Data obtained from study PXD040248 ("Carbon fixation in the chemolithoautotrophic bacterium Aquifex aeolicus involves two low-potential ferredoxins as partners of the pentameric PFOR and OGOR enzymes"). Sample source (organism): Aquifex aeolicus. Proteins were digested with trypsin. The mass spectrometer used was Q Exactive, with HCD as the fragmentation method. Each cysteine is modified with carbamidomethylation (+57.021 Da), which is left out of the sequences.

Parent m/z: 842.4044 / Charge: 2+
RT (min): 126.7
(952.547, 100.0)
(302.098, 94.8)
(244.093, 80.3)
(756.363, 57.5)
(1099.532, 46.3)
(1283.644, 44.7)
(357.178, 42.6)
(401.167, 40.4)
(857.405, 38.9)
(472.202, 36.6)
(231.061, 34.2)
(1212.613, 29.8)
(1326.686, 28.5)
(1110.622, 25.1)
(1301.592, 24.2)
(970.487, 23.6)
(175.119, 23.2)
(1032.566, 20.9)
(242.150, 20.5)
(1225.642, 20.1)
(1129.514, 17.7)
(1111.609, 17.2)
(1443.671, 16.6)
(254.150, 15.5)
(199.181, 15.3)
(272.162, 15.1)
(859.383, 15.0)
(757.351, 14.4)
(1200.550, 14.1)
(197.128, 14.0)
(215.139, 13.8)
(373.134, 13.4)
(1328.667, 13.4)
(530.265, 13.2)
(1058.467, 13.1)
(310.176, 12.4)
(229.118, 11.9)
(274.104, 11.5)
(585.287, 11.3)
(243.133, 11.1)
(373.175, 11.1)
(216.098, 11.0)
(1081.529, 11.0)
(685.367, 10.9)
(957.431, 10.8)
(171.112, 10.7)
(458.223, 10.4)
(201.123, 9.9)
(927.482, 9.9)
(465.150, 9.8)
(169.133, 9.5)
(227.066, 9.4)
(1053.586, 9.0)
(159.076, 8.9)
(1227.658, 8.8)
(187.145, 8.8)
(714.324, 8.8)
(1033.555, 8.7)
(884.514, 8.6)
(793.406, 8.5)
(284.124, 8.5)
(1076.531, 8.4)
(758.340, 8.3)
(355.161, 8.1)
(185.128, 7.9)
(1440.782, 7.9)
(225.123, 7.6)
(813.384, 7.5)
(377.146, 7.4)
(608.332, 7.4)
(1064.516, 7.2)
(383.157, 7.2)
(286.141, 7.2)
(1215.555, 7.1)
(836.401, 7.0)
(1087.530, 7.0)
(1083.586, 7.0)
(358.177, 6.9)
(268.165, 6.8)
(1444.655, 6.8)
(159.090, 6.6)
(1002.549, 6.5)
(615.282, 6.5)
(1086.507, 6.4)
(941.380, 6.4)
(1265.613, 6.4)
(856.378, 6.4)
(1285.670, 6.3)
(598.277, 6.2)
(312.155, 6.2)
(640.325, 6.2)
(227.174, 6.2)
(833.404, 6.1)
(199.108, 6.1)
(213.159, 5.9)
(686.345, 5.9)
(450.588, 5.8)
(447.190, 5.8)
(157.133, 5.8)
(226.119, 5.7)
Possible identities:
#1 DDAVAIELTPEGYYK (confidence 90%)
Modified residues: none
Matched intensity: 39%
Bond coverage: 10 of 14
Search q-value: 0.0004
Protein: Ribonuclease R (rnr, O67834)
Location: 260-274
Taxon: Aquifex aeolicus
Termini: one end was not made by the enzyme
Stretches of unproven order: P10-E11, G12-Y13, Y14-K15
Assigned peaks: b3 at 302.098, y6 at 756.363, y9 at 1099.532, y11 at 1283.644, internal DAVA at 357.178, b4 at 401.167, y7 at 857.405, b5 at 472.202, b2 at 231.061, y10 at 1212.613, y8 at 970.487, internal AVA at 242.150, y4 at 530.265, y2 at 310.176, a3 at 274.104, b6 at 585.287, y9-H2O at 1081.529, b7 at 714.324, internal PEG at 284.124, b4-H2O at 383.157, internal DAV at 286.141, p-H2O 2+ at 833.404, internal PEGY at 447.190